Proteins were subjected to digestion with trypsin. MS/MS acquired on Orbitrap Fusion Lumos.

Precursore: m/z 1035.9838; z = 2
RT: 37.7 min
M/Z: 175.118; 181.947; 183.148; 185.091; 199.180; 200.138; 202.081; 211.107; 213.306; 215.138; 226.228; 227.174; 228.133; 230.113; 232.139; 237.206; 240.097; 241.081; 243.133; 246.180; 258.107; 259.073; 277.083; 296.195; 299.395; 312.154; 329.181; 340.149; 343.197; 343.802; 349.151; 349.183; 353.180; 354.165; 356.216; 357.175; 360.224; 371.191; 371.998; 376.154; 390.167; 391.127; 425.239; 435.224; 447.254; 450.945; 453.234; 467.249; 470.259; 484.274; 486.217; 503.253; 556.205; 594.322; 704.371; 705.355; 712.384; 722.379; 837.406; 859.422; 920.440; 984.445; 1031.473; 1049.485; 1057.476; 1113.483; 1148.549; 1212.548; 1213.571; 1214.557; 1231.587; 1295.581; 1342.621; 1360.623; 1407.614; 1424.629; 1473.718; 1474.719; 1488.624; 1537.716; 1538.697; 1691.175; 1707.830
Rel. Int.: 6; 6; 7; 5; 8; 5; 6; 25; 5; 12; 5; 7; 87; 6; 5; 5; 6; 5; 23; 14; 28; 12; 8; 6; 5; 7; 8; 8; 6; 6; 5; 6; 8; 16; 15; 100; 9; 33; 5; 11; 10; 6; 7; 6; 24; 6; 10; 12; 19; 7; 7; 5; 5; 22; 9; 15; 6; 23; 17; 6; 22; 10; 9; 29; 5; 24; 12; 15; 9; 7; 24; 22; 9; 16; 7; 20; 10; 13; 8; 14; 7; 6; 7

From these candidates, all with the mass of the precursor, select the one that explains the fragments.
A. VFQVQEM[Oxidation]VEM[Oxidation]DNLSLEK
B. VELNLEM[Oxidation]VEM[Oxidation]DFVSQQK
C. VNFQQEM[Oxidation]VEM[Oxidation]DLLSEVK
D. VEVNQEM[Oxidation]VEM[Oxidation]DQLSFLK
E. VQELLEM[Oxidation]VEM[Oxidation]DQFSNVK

The answer is E, VQELLEM[Oxidation]VEM[Oxidation]DQFSNVK. Matching b and y ions: 0 for A, 0 for B, 1 for C, 0 for D and 15 for E.

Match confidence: 0.99
Annotated peaks: 246.180 -> y2, 360.224 -> y3, 447.254 -> y4, 594.322 -> y5, 722.379 -> y6, 837.406 -> y7, 984.445 -> y8, 1113.483 -> y9, 1212.548 -> y10, 1488.624 -> y12, 228.133 -> b2, 357.175 -> b3, 470.259 -> b4, 712.384 -> b6, 859.422 -> b7, 343.197 -> y3-NH3, 704.371 -> y6-H2O, 705.355 -> y6-NH3, 920.440 -> y8-CH4SO, 1049.485 -> y9-CH4SO, 1148.549 -> y10-CH4SO, 1295.581 -> y11-CH4SO, 1424.629 -> y12-CH4SO, 1537.716 -> y13-CH4SO, 211.107 -> b2-NH3, 340.149 -> b3-NH3, 453.234 -> b4-NH3, 200.138 -> a2, 329.181 -> a3, 199.180 -> int LL-CO, 202.081 -> int SN, 215.138 -> int EL-CO, 227.174 -> int LL, 230.113 -> int QE-CO, 240.097 -> int QE-H2O, 243.133 -> int EL, 258.107 -> int QE, 259.073 -> int EM[Oxidation]-H2O, 277.083 -> int EM[Oxidation], 349.151 -> int FSN, 353.180 -> int QEL-H2O, 356.216 -> int ELL, 371.191 -> int QEL, 376.154 -> int EM[Oxidation]V, 390.167 -> int LEM[Oxidation], 391.127 -> int M[Oxidation]DQ, 484.274 -> int QELL, 503.253 -> int LLEM[Oxidation]